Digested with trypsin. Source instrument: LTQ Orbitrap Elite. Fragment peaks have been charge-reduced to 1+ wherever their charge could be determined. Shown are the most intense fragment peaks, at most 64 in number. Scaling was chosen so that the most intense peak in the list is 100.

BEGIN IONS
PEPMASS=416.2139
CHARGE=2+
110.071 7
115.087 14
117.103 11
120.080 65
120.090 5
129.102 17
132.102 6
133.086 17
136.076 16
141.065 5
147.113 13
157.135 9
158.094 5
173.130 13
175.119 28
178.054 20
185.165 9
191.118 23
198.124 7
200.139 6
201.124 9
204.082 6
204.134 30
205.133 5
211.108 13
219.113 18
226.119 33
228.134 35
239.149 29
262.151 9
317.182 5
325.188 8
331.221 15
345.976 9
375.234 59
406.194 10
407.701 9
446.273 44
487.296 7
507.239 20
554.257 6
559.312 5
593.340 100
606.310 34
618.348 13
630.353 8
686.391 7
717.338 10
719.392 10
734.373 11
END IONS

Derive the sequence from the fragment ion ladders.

Neutral precursor mass: 830.413 Da, from m/z 416.2139 at charge 2+.

y series | from C-terminus | start H2O + H+ (19.018):
y1 147.113: +128.095 = K
y2 204.134: +57.021 = G
y4 406.194: +202.060 = perhaps A + M, or D + S (order unknown)
y5 507.239: +101.045 = T
y6 606.310: +99.071 = V
y7 734.373: +128.063 = Q
The last y ion falls 97.05 short of MH+, which corresponds to P

b ladder as read from the N-terminus, with a proton (1.007) as the base:
b2 226.119: +225.112 = perhaps P + Q (order unknown)
b3 325.188: +99.069 = V

Together the steps give PQVT(202.060 Da)GK, with each open stretch written as its mass.

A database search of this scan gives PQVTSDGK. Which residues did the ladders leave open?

The gap of 202.060 is SD, calculated 202.059.
Its calculated mass is 830.413 Da, and the precursor gives 830.413.

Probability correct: 0.99
Assignments:
y6 606.31
b2 226.12
y2 204.13
y5 507.24
y1-H2O 129.10
y1 147.11
y7 734.37
y7-NH3 717.34
y4 406.19
precursor-NH3++ 407.70
b3 325.19
a2 198.12